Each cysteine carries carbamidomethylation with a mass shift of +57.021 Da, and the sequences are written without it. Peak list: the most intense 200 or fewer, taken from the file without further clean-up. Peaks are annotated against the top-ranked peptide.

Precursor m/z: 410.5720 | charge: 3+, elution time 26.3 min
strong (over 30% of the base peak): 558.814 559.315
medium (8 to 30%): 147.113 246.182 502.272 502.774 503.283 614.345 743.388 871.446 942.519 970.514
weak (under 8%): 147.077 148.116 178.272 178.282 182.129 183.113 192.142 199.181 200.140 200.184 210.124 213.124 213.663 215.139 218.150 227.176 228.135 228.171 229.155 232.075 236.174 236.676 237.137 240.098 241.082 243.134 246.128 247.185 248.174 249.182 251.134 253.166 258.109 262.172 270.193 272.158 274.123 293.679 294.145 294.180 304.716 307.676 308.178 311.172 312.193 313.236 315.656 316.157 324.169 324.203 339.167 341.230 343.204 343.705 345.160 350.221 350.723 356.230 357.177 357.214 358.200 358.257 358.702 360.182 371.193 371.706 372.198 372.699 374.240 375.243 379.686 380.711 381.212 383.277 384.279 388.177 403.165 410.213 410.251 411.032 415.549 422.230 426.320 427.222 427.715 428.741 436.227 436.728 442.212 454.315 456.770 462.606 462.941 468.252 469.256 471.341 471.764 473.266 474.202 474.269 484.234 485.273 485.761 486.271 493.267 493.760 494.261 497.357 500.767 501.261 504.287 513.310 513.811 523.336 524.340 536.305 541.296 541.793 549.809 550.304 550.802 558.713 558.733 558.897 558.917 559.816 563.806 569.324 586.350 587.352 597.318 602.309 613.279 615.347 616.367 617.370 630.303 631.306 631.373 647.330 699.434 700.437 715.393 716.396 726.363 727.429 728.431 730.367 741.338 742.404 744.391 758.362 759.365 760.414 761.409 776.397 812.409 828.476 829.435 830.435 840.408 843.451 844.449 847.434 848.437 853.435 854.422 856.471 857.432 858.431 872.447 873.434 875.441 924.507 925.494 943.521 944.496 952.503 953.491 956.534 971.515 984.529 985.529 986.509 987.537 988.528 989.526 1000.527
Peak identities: 147.11 = y1, 148.12 = y1 M+1, 192.14 = b3(2+), 199.18 = a2, 200.14 = internal QV-CO, 200.18 = a2 M+1, 215.14 = internal IE-CO, 227.18 = b2, 228.14 = internal QV, 228.17 = y2-H2O, 229.16 = y2-NH3, 232.08 = internal AC, 240.10 = internal EQ-H2O, 243.13 = internal IE, 246.13 = internal CI-CO, 246.18 = y2, 247.19 = y2 M+1, 258.11 = internal EQ, 270.19 = internal LR, 274.12 = internal CI, 307.68 = b5(2+), 308.18 = b5(2+) M+1, 339.17 = internal EQV-H2O, 341.23 = internal LRA, 345.16 = internal ACI, 356.23 = y3-H2O, 357.18 = internal EQV, 357.21 = y3-NH3, 371.19 = internal IEQ, 374.24 = y3, 375.24 = y3 M+1, 383.28 = b3, 384.28 = b3 M+1, 388.18 = internal RAC, 403.17 = internal CIE, 426.32 = a4, 428.74 = b7(2+), 454.32 = b4, 474.20 = internal ACIE, 485.27 = y4-H2O, 493.27 = y8-H2O(2+), 493.76 = y8-NH3(2+), 494.26 = y8-NH3(2+) M+1, 501.26 = internal LRAC, 502.27 = y8(2+), 502.77 = y8(2+) M+1, 503.28 = y4, 504.29 = y4 M+1, 549.81 = y9-H2O(2+), 550.30 = y9-NH3(2+), 550.80 = y9-NH3(2+) M+1, 558.81 = y9(2+), 559.32 = y9(2+) M+1, 559.82 = y9(2+) M+2, 586.35 = a5, 587.35 = a5 M+1, 597.32 = b5-NH3, 614.35 = b5, 615.35 = b5 M+1, 616.37 = y5, 617.37 = y5 M+1, 699.43 = a6, 700.44 = a6 M+1, 727.43 = b6, 728.43 = b6 M+1, 776.40 = y6, 828.48 = a7, 847.43 = y7, 848.44 = y7 M+1, 856.47 = b7, 956.53 = a8, 984.53 = b8, 985.53 = b8 M+1, 986.51 = y8-NH3
Peptide: ILRACIEQVK (confidence 0.75) / LLRACIEQVK (confidence 0.25)
The sequence fits with Ile and with Leu.
Observed mass: 1228.694 Da

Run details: The study covers Homo sapiens and Mus musculus. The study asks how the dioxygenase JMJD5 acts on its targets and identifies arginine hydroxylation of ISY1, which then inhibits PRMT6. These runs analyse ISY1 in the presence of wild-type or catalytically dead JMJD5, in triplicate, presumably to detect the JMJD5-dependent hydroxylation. Conditions of this sample: genotype: JMJD5 wild type. The protein sample was treated with trypsin for digestion. The measurements used Orbitrap Fusion Lumos as the mass spectrometer and HCD for fragmentation.